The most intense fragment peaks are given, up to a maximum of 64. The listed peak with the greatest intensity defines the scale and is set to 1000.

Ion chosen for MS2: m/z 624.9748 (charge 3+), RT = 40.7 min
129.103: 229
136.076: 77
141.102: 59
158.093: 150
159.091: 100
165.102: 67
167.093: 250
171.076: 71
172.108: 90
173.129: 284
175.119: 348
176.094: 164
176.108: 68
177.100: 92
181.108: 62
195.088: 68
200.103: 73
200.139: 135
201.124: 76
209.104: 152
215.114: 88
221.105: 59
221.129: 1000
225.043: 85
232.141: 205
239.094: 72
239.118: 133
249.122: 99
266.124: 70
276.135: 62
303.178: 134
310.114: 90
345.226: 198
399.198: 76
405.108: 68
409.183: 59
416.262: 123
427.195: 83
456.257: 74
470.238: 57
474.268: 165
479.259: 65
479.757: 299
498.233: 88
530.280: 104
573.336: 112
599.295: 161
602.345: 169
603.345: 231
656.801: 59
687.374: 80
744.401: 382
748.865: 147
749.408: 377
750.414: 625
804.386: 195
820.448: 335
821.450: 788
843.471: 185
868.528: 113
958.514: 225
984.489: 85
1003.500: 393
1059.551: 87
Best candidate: TFQAIDH[Carbamidomethyl]C[Carbamidomethyl]VGNVELGR
Estimated confidence: good
Also possible: none found
Mods: carbamidomethylation on H7 and carbamidomethylation on C8
Calculated monoisotopic mass: 1871.8948 Da
Precursor mass error: +4.1 ppm
Intensity explained: 38%
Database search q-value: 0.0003
Source protein: 4-hydroxyphenylpyruvate dioxygenase (hppD, A0ABY6I8Q6)
Organism: Streptomyces peucetius
Neutral mass: 1871.903 Da
Order taken from the database: T1-F2, A4-I5
Matched peaks: [(158.093, "y(1)-NH3"), (175.119, "y(1)"), (215.114, "y(2)-NH3"), (221.129, "a(2)"), (232.141, "y(2)"), (249.122, "b(2)"), (345.226, "y(3)"), (427.195, "b(7)-NH3^2"), (456.257, "y(4)-H2O"), (474.268, "y(4)"), (573.336, "y(5)"), (599.295, "y(10)^2"), (656.801, "y(11)^2"), (687.374, "y(6)"), (744.401, "y(7)"), (748.865, "y(13)^2"), (804.386, "y(14)-NH3^2"), (843.471, "y(8)"), (1003.500, "y(9)")]

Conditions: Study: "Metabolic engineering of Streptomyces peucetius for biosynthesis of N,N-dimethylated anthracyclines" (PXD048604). Source organism: Streptomyces peucetius subsp. caesius. Peptides were generated by digestion with trypsin. Instrument: Q Exactive HF, HCD.